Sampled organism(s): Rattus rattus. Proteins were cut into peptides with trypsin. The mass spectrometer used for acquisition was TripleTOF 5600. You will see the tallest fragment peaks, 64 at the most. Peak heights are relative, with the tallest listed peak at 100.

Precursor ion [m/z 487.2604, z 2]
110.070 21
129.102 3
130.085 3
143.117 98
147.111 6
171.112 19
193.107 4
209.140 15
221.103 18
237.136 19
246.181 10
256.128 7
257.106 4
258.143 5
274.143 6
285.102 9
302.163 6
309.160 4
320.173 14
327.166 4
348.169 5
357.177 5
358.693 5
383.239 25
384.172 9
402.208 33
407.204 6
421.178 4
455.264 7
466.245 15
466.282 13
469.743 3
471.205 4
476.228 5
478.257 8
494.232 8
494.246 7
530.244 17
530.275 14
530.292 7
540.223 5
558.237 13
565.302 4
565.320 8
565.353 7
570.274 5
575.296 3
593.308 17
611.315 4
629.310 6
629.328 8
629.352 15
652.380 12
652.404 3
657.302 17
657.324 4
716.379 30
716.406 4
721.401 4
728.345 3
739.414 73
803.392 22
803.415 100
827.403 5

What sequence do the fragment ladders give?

The precursor's neutral mass is 972.506 Da, given m/z 487.2604 and charge 2+.

y series | from C-terminus | start H2O + H+ (19.018):
y1 147.111: +128.093 = K
y2 246.181: +99.070 = V
y3 383.239: +137.058 = H
y4 530.275: +147.036 = M(+15.99)
y5 629.352: +99.077 = V
y6 716.379: +87.027 = S
y7 803.415: +87.036 = S
Interval from the last y ion to the full peptide (MH+): 170.10 = tentatively A + V, or G + L/I, order unknown

b series, read from the N-terminus, beginning at a proton (1.007):
b2 171.112: +170.105 = tentatively A + V, or G + L/I, order unknown
b3 258.143: +87.031 = S
b 728.345: +470.202 = a gap that this step does not resolve
b 827.403: +99.058 = V
Beyond the last b ion, up to the whole peptide (MH+, less water): 128.10 = K

Reading, N- to C-terminus: [170.105]SSVM(ox)HVK (unresolved stretches are given as masses).

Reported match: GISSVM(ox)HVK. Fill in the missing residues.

The gap of 170.105 is GI, calculated 170.106.
The peptide's calculated mass is 972.506 Da.

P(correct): 0.99
Peaks accounted for: 803.415 [y7]; 143.117 [a2]; 402.208 [y7++]; 716.379 [y6]; 383.239 [y3]; 110.070 [Imm-H]; 237.136 [int(HV)]; 171.112 [b2]; 629.352 [y5]; 209.140 [int(HV-CO)]; 530.275 [y4]; 652.380 [y6-CH4SO]; 246.181 [y2]; 384.172 [int(VM(ox)H)]; 285.102 [int(M(ox)H)]; 478.257 [precursor-H2O++]; 455.264 [precursor-CH4SO++]; 147.111 [y1]; 358.693 [y6++]; 258.143 [b3]; 827.403 [b8]; 471.205 [int(SVM(ox)H)]; 257.106 [int(M(ox)H-CO)]; 421.178 [int(SSVM(ox))]; 327.166 [b4-H2O]; 130.085 [y1-NH3]; 129.102 [y1-H2O]; 728.345 [b7]